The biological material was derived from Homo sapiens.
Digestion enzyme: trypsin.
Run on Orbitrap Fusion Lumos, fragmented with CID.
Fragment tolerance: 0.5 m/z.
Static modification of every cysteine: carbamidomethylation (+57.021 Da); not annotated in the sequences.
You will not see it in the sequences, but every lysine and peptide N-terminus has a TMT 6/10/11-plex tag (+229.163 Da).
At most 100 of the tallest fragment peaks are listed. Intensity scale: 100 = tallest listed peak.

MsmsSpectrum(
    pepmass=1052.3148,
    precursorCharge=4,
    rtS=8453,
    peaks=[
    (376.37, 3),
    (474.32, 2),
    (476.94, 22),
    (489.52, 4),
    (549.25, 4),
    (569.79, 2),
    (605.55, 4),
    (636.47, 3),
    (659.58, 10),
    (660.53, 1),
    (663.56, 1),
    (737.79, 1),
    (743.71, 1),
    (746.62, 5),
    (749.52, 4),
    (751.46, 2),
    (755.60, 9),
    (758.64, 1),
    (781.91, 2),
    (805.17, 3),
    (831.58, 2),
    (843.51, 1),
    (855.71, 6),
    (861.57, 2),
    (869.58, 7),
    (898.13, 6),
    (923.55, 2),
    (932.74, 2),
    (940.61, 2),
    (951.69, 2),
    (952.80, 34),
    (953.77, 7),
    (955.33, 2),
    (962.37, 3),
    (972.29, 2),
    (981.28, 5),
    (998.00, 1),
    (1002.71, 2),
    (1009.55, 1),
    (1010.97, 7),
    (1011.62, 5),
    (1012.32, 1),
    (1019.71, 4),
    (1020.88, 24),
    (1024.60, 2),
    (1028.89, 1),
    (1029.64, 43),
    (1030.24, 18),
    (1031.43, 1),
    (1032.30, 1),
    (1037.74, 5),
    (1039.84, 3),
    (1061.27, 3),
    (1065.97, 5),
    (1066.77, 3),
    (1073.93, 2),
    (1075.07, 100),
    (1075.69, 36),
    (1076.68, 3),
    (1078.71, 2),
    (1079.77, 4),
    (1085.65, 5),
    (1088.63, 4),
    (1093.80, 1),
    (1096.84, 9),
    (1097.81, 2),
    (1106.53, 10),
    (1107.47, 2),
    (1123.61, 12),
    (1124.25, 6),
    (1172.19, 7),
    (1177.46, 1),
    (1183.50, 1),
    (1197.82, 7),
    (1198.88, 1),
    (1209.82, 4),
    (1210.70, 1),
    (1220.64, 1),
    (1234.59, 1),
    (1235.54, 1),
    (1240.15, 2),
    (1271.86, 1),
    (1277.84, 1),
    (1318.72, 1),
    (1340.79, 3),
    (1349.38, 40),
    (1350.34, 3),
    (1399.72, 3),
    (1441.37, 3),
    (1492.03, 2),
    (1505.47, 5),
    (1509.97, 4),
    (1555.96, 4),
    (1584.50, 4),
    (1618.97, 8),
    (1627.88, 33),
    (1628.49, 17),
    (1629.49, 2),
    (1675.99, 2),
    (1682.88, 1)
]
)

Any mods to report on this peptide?
Negative.

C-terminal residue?
K = lysine.

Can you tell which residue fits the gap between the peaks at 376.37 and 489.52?
Between the peaks lies a gap of 113.15, matching leucine or isoleucine (L/I), for which the residue mass is 113.08.

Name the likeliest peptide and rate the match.
1. EDKPPLAPSGGTEGPEQPPPPCPSQTGSPPVGLIK, probability 99%

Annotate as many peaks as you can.
1075.07 = b17^2 | 1029.64 = y18^2 | 1349.38 = b22^2 | 952.80 = y7 | 1627.88 = b28^2 | 1020.88 = y18-H2O^2 | 476.94 = y7^2 | 1123.61 = b18^2 | 659.58 = y4 | 1096.84 = y9 | 755.60 = y13^2 | 1618.97 = b28-H2O^2 | 869.58 = b13^2 | 1197.82 = y10 | 1172.19 = b19^2 | 953.77 = y7 iso1 | 898.13 = b14^2 | 855.71 = y6 | 981.28 = y17^2 | 1505.47 = b25^2 | 605.55 = b7^2 | 1584.50 = b27^2 | 1209.82 = b7 | 1079.77 = y9-NH3 | 1509.97 = y13 | 489.52 = y2 | 1555.96 = b26^2 | 1441.37 = b24^2 | 376.37 = y1 | 1039.84 = y8 | 805.17 = b12^2 | 932.74 = y16^2 | 474.32 = b2 | 831.58 = b3 | 1097.81 = y9 iso1 | 660.53 = y4 iso1 | 1210.70 = b7 iso1 | 1198.88 = y10 iso1

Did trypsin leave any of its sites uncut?
The peptide contains none.

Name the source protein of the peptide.
Ataxin-2-like protein (ATXN2L, Q8WWM7), residues 607 to 641.

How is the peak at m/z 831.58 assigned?
The ion b3 accounts for m/z 831.58: the first 3 residues (EDK), charge 1+.